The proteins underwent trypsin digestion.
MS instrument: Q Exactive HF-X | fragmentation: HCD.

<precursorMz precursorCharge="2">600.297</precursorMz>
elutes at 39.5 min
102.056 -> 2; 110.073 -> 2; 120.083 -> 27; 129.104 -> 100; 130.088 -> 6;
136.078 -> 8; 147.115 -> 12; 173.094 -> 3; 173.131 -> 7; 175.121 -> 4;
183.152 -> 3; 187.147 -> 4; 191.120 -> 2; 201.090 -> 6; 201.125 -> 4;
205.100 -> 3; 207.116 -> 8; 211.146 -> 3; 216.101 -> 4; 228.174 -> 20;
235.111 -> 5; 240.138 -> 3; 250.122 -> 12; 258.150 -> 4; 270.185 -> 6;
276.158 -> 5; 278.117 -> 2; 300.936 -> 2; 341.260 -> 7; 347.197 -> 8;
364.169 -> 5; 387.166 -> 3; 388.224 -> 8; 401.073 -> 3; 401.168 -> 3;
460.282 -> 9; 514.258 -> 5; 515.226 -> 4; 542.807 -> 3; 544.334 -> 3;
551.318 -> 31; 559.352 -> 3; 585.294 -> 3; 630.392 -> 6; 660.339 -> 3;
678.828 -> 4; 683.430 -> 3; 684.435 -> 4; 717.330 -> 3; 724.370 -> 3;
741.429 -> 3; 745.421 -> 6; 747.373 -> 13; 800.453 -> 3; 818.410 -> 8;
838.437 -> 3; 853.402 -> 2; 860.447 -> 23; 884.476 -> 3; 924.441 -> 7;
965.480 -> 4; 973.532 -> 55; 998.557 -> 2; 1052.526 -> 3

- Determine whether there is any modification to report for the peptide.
  No, nothing to report.

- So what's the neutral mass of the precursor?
  It comes to 1198.579 Da, via (m/z − 1.00728) × 2.

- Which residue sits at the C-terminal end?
  That is lysine (K).

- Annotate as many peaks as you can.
  y_1-H2O: 129.10
immonium F: 120.08
y_8: 747.37
y_1: 147.12
y_9: 818.41
y_4: 388.22
a_2: 207.12
y_1-NH3: 130.09
b_2: 235.11
b_3-H2O: 364.17
y_10: 965.48
y_7: 660.34

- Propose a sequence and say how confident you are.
  FSFASSANPSGK, 99%
Apparently also in the isolation window: VKIDDAVLAEK (2+, m/z 600.85): b_2 228.17, y_2 276.16, b_3 341.26, y_3 347.20, y_4 460.28, y_5 559.35, y_6 630.39, y_7 745.42, y_8 860.45, y_9 973.53